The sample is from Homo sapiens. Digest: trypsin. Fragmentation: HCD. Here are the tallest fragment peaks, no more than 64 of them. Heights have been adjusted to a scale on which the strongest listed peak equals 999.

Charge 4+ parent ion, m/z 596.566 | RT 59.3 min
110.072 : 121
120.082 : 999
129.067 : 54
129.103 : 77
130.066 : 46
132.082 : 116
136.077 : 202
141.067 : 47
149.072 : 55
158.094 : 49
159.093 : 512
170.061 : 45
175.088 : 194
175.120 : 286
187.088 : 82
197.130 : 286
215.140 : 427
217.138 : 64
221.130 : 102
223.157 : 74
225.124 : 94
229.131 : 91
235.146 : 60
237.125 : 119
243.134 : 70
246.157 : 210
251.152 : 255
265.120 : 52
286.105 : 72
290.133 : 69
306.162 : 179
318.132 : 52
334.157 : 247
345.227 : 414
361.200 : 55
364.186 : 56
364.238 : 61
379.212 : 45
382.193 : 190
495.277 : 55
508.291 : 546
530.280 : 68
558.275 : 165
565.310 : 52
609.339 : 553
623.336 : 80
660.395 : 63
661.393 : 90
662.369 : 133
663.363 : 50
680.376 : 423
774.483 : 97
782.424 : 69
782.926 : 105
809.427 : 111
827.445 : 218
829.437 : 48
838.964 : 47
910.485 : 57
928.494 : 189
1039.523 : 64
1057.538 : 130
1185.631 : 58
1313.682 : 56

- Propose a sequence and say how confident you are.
  1) ELFWMLHLQKETFATYVAR: 0.99

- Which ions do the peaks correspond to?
  110.072 [immonium H] | 120.082 [immonium F] | 136.077 [immonium Y] | 158.094 [y1-NH3+] | 159.093 [immonium W] | 175.120 [y1+] | 215.140 [a2+] | 223.157 [int. LH-CO] | 225.124 [b2-H2O+] | 229.131 [y2-NH3+] | 237.125 [int. TY-CO] | 243.134 [b2+] | 246.157 [y2+] | 251.152 [int. LH] | 265.120 [int. TY] | 306.162 [int. FW-CO] | 334.157 [int. FW] | 345.227 [y3+] | 364.186 [int. TYV] | 364.238 [int. LHL] | 379.212 [int. HLQ] | 382.193 [int. MLH] | 495.277 [int. MLHL] | 508.291 [y4+] | 558.275 [b4-H2O+] | 609.339 [y5+] | 662.369 [y6-H2O+] | 680.376 [y6+] | 782.424 [y13++] | 782.926 [y13++ M+1] | 809.427 [y7-H2O+] | 827.445 [y7+] | 838.964 [y14++] | 910.485 [y8-H2O+] | 928.494 [y8+] | 1039.523 [y9-H2O+] | 1057.538 [y9+] | 1185.631 [y10+] | 1313.682 [y11+]

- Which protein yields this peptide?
  Izumo sperm-egg fusion protein 1 (IZUMO1, Q8IYV9), residues 110 to 128.

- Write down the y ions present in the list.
  y1, y2, y3, y4, y5, y6, y7, y8, y9, y10, y11, y13 and y14.

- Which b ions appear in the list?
  b2.

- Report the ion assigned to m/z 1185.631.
  The peak at m/z 1185.631 belongs to y10+, i.e. the last 10 residues (KETFATYVAR), charge 1+.